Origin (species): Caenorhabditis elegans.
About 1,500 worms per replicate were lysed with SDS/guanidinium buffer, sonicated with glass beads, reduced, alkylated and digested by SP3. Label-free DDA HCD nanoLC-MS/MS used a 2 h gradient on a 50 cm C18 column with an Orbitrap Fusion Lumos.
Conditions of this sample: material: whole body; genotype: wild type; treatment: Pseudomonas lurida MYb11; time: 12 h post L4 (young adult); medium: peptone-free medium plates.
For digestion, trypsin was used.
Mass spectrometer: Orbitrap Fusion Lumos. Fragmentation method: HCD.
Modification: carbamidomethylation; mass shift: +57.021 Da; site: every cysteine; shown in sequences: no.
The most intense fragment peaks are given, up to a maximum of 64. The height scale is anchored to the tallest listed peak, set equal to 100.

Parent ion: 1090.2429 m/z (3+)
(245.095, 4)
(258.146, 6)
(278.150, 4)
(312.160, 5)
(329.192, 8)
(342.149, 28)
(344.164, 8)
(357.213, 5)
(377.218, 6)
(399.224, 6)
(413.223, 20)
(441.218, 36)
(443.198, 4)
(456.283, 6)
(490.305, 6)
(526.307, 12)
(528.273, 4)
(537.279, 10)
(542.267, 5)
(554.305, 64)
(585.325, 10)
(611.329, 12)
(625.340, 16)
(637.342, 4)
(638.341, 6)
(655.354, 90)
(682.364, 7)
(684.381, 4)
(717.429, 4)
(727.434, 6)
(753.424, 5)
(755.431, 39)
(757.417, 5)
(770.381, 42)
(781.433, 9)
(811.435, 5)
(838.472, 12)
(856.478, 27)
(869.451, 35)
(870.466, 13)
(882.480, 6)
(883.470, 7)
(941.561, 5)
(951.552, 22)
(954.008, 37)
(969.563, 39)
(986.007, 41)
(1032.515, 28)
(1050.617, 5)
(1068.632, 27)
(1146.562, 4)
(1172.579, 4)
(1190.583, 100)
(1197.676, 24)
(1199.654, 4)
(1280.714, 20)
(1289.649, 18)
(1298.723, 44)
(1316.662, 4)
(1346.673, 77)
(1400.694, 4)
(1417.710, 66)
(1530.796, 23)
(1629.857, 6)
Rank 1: KEVVEAVTIVETPPM(ox)VIAGVTGYVDTPQGPR [99%]
Modified residues: oxidation on M15; Elemental formula: C145H238N36O47S; Calculated monoisotopic mass: 3267.7061 Da; Precursor mass error: +0.2 ppm; Explained intensity: 88%; Backbone bonds with an ion: 22 of 30; Protein: Large ribosomal subunit protein uL3 (rpl-3, P50880); Residues: 70-100; Observed mass: 3267.707 Da; Order not shown by the fragments: K1-E2, A6-V7, P13-M15, T21-G22, P27-Q28, G29-R31
Assignments: 329.192 y3+, 554.305 y5+, 655.354 y6+, 770.381 y7+, 869.451 y8+, 1032.515 y9+, 1190.583 y11+, 1289.649 y12+, 1346.673 y13+, 1417.710 y14+, 1530.796 y15+, 1629.857 y16+, 986.007 y19++, 258.146 b2+, 357.213 b3+, 456.283 b4+, 585.325 b5+, 755.431 b7+, 856.478 b8+, 969.563 b9+, 1068.632 b10+, 1197.676 b11+, 1298.723 b12+, 537.279 y5-NH3+, 637.342 y6-H2O+, 1172.579 y11-H2O+, 1400.694 y14-NH3+, 954.008 y19-CH4SO++, 838.472 b8-H2O+, 951.552 b9-H2O+, 1050.617 b10-H2O+, 526.307 b10-NH3++, 1280.714 b12-H2O+, 811.435 b15-H2O++, 727.434 a7+, 245.095 int(PM(ox)), 342.149 int(PPM(ox)), 344.164 int(PM(ox)V), 399.224 int(VVEA), 441.218 int(PPM(ox)V), 443.198 int(TPPM(ox)), 625.340 int(PPM(ox)VIA)